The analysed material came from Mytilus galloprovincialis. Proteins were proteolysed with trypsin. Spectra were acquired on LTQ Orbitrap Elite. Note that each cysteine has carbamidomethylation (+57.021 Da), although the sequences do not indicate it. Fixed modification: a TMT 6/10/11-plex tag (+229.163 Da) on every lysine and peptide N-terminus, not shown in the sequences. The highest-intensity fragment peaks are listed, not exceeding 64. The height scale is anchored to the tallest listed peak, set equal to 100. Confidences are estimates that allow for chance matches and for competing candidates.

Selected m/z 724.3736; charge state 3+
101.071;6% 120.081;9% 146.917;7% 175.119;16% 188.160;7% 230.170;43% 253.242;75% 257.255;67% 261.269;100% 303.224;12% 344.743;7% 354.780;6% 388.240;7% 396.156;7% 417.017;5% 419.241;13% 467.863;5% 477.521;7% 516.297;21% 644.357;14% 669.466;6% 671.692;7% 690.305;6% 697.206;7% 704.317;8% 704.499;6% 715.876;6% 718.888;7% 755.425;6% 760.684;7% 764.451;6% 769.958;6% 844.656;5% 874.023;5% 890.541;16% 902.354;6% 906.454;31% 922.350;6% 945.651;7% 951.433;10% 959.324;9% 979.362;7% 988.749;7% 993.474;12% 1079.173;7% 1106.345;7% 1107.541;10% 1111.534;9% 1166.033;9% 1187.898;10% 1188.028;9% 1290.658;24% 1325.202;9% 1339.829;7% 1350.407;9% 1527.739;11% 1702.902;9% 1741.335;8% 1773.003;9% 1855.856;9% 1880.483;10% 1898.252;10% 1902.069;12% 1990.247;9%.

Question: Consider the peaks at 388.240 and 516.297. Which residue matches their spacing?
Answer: The gap is 128.057, which matches glutamine (Q), residue mass 128.059.

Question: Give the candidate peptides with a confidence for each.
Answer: TGQQFDSCQGGKPFR, probability 99%

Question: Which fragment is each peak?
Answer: 230.170 (whole tag), 906.454 (b6), 516.297 (b3), 890.541 (y6), 175.119 (y1), 644.357 (b4), 419.241 (y3), 993.474 (b7), 303.224 (a1), 120.081 (imm(F)), 388.240 (b2), 101.071 (imm(Q))

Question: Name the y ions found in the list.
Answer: y1, y3 and y6.

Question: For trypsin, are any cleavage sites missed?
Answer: No.

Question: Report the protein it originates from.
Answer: peptidylprolyl isomerase (MGAL_10B081786, A0A8B6C2S6), residues 329 to 343.

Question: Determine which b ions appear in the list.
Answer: b2, b3, b4, b6 and b7.